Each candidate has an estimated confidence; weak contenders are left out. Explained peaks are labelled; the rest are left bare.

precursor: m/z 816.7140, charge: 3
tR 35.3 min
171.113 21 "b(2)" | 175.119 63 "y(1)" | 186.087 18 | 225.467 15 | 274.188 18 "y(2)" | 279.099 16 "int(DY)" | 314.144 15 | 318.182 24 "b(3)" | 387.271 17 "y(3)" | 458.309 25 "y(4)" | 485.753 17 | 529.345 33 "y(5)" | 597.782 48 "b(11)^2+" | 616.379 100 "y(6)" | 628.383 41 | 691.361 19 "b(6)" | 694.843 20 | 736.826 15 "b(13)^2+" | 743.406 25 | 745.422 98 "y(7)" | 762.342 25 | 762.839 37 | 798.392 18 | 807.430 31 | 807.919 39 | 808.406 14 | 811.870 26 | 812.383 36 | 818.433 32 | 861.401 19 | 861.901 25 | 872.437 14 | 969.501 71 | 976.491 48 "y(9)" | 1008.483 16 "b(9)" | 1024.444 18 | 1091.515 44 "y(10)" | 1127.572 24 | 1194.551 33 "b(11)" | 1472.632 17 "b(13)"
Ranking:
1) AVFVHHTTDADYDC[Carbamidomethyl]AESAAIVR | 99%
Chemical formula: C105H158N30O36S; Theoretical neutral mass: 2447.1176 Da; Error: +1.1 ppm; Share of listed intensity explained: 53%; Bond coverage: 14 of 21; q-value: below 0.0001

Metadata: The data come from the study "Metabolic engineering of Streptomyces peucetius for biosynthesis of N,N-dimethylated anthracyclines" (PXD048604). The biological source of the sample is Streptomyces peucetius subsp. caesius. Proteins were cut into peptides with trypsin. Instrument: Q Exactive HF, HCD.